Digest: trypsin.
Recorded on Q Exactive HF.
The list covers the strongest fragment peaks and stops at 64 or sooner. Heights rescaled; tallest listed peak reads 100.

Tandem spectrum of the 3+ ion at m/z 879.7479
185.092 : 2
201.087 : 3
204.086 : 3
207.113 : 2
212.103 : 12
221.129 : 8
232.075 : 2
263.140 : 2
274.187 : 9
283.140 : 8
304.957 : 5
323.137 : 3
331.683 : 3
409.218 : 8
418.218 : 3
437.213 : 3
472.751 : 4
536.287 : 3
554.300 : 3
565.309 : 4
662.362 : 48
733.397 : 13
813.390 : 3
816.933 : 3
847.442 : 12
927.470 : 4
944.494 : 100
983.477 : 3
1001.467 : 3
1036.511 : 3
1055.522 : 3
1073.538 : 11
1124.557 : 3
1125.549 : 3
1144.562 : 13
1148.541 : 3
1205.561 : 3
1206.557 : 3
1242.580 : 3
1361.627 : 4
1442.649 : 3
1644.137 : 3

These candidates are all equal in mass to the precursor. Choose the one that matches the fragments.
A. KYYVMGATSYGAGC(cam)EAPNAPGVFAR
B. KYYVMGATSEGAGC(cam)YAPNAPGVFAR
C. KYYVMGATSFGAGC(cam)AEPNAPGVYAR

Best fit: C
Matching b and y ions: 3 for A, 3 for B and 16 for C.

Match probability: 0.99
Annotated peaks:
- 201.087: internal AE
- 212.103: internal PN
- 232.075: internal C(cam)A
- 263.140: internal YV
- 283.140: internal PNA
- 331.683: y6++
- 409.218: y3
- 437.213: b3-H2O
- 472.751: y9++
- 536.287: b4-H2O
- 554.300: b4
- 565.309: y5
- 662.362: y6
- 733.397: y7
- 813.390: b7
- 847.442: y8
- 927.470: y9-NH3
- 944.494: y9
- 983.477: b9-H2O
- 1001.467: b9
- 1055.522: y10-H2O
- 1073.538: y10
- 1144.562: y11
- 1148.541: b10
- 1205.561: b11
- 1206.557: b11 isotope
- 1361.627: y13